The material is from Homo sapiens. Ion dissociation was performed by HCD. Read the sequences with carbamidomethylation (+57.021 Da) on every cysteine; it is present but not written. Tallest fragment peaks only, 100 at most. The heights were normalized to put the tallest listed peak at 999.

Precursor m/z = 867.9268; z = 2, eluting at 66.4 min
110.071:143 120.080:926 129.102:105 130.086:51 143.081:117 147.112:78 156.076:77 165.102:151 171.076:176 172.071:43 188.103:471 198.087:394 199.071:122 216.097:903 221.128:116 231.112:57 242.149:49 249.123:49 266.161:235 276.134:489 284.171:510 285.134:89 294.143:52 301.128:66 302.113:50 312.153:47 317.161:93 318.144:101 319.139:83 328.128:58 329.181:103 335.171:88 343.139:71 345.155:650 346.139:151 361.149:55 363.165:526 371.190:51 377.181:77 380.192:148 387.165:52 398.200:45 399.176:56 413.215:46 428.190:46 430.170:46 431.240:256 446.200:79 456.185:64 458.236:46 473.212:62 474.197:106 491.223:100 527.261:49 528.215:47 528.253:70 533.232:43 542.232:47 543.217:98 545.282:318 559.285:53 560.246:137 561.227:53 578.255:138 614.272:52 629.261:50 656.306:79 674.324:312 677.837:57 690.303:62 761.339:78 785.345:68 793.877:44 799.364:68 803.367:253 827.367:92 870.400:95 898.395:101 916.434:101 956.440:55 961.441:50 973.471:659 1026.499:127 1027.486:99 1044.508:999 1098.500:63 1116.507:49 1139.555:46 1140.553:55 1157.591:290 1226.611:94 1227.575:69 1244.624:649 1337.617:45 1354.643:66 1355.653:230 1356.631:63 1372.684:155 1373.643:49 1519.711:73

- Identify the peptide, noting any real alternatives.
  NTFQSIAGLEENFHK
Confidence in the match: confident, 99%
Other contenders: none

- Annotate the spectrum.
  147.112 = y1 +K; 284.171 = y2 +H; 431.240 = y3 +F; 545.282 = y4 +N; 674.324 = y5 +E; 803.367 = y6 +E; 973.471 = y8 +GL; 1044.508 = y9 +A; 1157.591 = y10 +I; 1244.624 = y11 +S; 1372.684 = y12 +Q; 216.097 = b2 +NT; 363.165 = b3 +F; 491.223 = b4 +Q; 578.255 = b5 +S; 129.102 = y1-H2O; 130.086 = y1-NH3; 266.161 = y2-H2O; 528.253 = y4-NH3; 956.440 = y8-NH3; 1026.499 = y9-H2O; 1027.486 = y9-NH3; 1226.611 = y11-H2O; 1355.653 = y12-NH3; 677.837 = y12-H2O++; 198.087 = b2-H2O; 199.071 = b2-NH3; 345.155 = b3-H2O; 346.139 = b3-NH3; 473.212 = b4-H2O; 474.197 = b4-NH3; 560.246 = b5-H2O; 561.227 = b5-NH3; 188.103 = a2; 335.171 = a3; 221.128 = int(TF-CO); 231.112 = int(TF-H2O); 242.149 = int(IAG); 249.123 = int(TF); 276.134 = int(FQ); 285.134 = int(FH); 329.181 = int(QSI); 371.190 = int(AGLE); 377.181 = int(TFQ); 399.176 = int(NFH); 528.215 = int(ENFH); 110.071 = immonium H; 120.080 = immonium F

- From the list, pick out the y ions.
  y1, y2, y3, y4, y5, y6, y8, y9, y10, y11 and y12.

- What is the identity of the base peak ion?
  m/z 1044.508 corresponds to y9, i.e. the last 9 residues (AGLEENFHK), charge 1+.

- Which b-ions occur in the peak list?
  b2, b3, b4 and b5.